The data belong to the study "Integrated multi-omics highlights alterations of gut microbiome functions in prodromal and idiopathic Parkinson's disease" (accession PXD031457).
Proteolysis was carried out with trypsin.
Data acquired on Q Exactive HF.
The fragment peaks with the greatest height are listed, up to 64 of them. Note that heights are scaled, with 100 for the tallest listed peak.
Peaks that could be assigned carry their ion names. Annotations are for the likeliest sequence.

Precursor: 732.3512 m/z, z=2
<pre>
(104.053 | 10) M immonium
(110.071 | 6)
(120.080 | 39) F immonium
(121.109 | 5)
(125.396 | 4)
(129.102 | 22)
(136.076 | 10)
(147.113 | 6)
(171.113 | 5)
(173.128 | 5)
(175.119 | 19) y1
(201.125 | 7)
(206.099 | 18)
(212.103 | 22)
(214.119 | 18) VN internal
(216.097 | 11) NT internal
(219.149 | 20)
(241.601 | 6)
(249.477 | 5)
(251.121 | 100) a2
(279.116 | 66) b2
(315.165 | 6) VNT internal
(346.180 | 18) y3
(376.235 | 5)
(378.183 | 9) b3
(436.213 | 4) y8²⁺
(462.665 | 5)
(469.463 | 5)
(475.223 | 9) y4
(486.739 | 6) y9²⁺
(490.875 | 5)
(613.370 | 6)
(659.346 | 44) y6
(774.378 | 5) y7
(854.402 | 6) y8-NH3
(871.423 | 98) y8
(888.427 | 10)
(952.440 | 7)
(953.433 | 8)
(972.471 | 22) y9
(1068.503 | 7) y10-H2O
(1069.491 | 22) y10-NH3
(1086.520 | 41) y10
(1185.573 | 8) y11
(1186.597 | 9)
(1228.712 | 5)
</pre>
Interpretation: MFVNTPDAIEGNR [confident, 99%]
Modifications: none; Elemental formula: C62H98N18O21S; Bonds covered: 9 of 12; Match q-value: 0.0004; Residues whose order the peaks leave open: M1-F2, A8-I9, G11-N12